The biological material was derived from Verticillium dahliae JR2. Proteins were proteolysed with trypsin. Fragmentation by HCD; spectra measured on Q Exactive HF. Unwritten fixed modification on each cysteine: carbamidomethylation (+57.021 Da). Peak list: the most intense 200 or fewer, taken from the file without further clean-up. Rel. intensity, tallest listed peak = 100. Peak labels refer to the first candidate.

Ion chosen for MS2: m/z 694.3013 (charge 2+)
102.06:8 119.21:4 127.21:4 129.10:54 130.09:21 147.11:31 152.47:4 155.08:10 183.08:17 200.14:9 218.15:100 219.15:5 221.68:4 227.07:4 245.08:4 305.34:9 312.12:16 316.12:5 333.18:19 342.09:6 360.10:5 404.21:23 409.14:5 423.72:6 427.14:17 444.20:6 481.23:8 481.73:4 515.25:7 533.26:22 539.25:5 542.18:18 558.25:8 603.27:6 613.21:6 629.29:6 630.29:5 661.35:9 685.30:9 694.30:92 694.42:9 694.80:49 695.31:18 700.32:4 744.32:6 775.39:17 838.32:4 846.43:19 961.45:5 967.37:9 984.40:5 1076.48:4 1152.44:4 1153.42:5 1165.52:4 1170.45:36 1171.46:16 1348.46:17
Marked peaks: 218.15 y2, 694.30 precursor++, 129.10 y1-H2O, 694.80 precursor++ iso1, 1170.45 b11, 147.11 y1, 404.21 y4, 533.26 y5, 130.09 y1-NH3, 846.43 y8, 333.18 y3, 695.31 precursor++ iso2, 542.18 b5, 775.39 y7, 183.08 b2, 427.14 b4, 312.12 b3, 1171.46 b11 iso1, 155.08 a2, 661.35 y6, 685.30 precursor-H2O++, 967.37 b9-NH3, 200.14 y2-H2O, 102.06 imm. E, 481.23 y9++, 515.25 y5-H2O, 423.72 y8++, 342.09 internal EDD-H2O, 613.21 b6, 603.27 y11++, 316.12 internal AED, 984.40 b9, 961.45 y9, 409.14 b4-H2O, 1153.42 b11-NH3, 360.10 internal EDD, 1152.44 b11-H2O, 245.08 internal ED, 481.73 y9++ iso1, 1076.48 y10, 838.32 b8-NH3, 227.07 internal ED-H2O
ID: (pyro)-QAEDDANKEADAK
P(correct): 99%
Modified residues: cyclisation to pyroglutamate on the N-terminus | Bonds covered: 11 of 12 | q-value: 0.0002 | Taxon: Verticillium dahliae | Measured neutral mass: 1386.588 Da